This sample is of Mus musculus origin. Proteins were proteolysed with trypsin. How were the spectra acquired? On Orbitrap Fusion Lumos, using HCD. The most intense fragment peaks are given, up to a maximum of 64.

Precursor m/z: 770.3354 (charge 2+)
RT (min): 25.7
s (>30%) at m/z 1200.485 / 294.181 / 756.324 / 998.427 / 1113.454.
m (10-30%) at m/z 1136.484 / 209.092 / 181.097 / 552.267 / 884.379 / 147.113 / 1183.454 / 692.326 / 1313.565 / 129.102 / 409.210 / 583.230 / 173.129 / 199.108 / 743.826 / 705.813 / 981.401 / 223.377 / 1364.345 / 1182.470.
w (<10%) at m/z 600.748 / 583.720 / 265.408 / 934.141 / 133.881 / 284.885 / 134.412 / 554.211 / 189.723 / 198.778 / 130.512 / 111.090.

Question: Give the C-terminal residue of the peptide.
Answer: Residue: lysine (K).

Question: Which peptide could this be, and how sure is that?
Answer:
#1 EPISDNQGM[Oxidation]EEFK, 99%

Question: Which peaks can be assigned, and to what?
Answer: 129.102 is y1-18 | 147.113 is y1 | 199.108 is a2 | 209.092 is b2-18 | 294.181 is y2 | 409.210 is b4-18 | 552.267 is y4 | 600.748 is y10^2+ | 692.326 is y6-64 | 705.813 is y12^2+ | 756.324 is y6 | 884.379 is y7 | 981.401 is y8-17 | 998.427 is y8 | 1113.454 is y9 | 1136.484 is y10-64 | 1182.470 is y10-18 | 1183.454 is y10-17 | 1200.485 is y10 | 1313.565 is y11